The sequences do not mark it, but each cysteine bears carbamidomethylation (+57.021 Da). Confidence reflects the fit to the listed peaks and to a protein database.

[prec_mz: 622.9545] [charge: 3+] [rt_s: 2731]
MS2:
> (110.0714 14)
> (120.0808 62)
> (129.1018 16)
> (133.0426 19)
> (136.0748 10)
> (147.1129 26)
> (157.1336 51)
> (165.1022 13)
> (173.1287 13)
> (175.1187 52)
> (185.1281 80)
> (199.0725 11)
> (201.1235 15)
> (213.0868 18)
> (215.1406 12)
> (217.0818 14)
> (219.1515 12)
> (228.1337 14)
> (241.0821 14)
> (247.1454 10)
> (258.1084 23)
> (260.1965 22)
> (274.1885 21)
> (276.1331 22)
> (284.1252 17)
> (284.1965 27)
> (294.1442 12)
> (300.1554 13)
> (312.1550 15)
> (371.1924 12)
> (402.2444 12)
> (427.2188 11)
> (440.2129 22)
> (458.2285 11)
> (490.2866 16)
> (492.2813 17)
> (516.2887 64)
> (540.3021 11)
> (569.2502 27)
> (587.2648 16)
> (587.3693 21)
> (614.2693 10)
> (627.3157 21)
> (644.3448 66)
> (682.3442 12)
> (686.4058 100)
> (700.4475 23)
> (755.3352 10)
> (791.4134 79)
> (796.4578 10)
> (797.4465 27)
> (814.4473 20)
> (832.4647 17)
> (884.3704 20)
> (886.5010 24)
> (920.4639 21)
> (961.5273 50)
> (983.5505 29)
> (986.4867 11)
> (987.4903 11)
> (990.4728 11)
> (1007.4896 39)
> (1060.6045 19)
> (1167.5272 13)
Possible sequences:
1. ETVQELCSEFQNQVR [90%]
Formula: C77H123N23O29S
From protein: SPINK5 protein (SPINK5, A6QQG1)
Neutral mass: 1865.842 Da
Fragment matches:
imm(F) 120.0808
imm(C(cam)) 133.0426
y1 175.1187
b2-H2O 213.0868
y2 274.1885
b3-H2O 312.1550
internal QEL 371.1924
y3 402.2444
b4-H2O 440.2129
b4 458.2285
y4 516.2887
b5-H2O 569.2502
b5 587.2648
y5-NH3 627.3157
y5 644.3448
b6-H2O 682.3442
y6 791.4134
y7 920.4639
y8-NH3 990.4728
y8 1007.4896
y9 1167.5272
Looks chimeric with: ALVFQPVTELK, 2+, precursor 622.86. Ions: y1 147.1129, b2 185.1281, y2 260.1965, b3 284.1965, y4 490.2866, y6 686.4058, y9 1060.6045

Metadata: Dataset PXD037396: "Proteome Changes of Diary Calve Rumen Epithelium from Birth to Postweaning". The sample was sourced from Bos taurus. Sample conditions: strain: Holstein; material: rumen epithelium. Protein digestion was performed with trypsin. Instrument and fragmentation method: Q Exactive HF, HCD.